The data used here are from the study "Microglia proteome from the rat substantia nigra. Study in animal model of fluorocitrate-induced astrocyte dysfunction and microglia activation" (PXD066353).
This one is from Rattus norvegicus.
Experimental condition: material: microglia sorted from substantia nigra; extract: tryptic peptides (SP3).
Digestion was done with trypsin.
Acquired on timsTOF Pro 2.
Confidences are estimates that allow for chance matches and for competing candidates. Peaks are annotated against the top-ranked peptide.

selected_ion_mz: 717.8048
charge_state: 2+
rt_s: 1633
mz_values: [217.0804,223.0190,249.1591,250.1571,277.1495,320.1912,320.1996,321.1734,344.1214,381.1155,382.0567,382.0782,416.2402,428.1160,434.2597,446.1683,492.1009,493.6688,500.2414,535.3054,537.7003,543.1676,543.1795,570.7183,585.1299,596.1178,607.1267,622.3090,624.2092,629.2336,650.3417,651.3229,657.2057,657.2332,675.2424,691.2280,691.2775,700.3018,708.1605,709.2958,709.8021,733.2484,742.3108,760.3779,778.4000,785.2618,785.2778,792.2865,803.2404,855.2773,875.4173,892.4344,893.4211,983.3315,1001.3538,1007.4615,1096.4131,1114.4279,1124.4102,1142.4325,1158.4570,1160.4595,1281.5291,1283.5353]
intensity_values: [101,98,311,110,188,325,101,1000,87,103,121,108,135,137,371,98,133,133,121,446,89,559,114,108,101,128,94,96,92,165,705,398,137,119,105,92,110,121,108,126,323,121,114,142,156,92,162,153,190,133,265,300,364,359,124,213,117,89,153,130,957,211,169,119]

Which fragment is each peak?
m/z 321.1734: y3 +SSK
m/z 434.2597: y4 +I
m/z 535.3054: y5 +T
m/z 650.3417: y6 +D
m/z 778.4000: y7 +Q
m/z 892.4344: y8 +N
m/z 1007.4615: y9 +D
m/z 1158.4570: y10 +C(triox)
m/z 277.1495: b2 +YI
m/z 543.1795: b4 +C(triox)D
m/z 657.2057: b5 +N
m/z 785.2778: b6 +Q
m/z 1001.3538: b8 +DT
m/z 1114.4279: b9 +I
m/z 760.3779: y7-H2O
m/z 875.4173: y8-NH3
m/z 570.7183: y10-H2O++
m/z 983.3315: b8-H2O
m/z 1096.4131: b9-H2O
m/z 249.1591: a2
m/z 709.2958: precursor-NH3++
m/z 217.0804: DT internal

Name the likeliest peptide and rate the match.
YIC(triox)DNQDTISSK
ID confidence: fairly confident

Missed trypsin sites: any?
Count: 0.

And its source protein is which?
Albumin (ALB, P02769, Bos taurus), residues 286 to 297.

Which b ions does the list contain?
b2, b4, b5, b6, b8 and b9.